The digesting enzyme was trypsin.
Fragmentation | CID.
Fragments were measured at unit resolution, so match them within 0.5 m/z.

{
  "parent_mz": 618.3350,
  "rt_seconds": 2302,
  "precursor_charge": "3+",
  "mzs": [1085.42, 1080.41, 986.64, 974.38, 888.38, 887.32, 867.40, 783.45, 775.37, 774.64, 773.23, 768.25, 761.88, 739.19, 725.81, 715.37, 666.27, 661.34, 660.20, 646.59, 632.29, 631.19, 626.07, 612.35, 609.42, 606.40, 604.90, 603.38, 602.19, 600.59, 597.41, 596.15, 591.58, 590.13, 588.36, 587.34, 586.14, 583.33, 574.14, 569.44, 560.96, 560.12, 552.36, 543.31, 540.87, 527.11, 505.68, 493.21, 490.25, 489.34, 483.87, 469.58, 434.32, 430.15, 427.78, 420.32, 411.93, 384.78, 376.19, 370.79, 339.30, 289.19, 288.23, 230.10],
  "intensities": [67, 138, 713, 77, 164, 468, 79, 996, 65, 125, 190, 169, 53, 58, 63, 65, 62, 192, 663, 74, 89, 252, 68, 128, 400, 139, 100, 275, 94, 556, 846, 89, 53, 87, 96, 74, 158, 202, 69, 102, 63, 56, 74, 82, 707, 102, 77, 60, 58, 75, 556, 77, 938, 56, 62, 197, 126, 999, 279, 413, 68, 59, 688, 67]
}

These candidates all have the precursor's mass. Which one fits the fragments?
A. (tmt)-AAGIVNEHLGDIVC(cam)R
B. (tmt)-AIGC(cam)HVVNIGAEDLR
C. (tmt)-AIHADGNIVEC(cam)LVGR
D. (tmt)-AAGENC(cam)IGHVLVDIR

Choice B ((tmt)-AIGC(cam)HVVNIGAEDLR). In terms of matched b and y ions, the counts are 3 for A, 20 for B, 2 for C and 4 for D.

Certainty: 99%
Annotation: {"288.23": "y2", "660.20": "y6", "773.23": "y7", "887.32": "y8", "1085.42": "y10", "543.31": "y10++", "631.19": "b4", "768.25": "b5", "384.78": "b5++", "867.40": "b6", "434.32": "b6++", "483.87": "b7++", "1080.41": "b8", "540.87": "b8++", "597.41": "b9++", "725.81": "b12++", "783.45": "b13++", "586.14": "y5-NH3", "588.36": "b9-H2O++", "587.34": "y5-NH3 iso1", "632.29": "b4 iso1", "888.38": "y8 iso1"}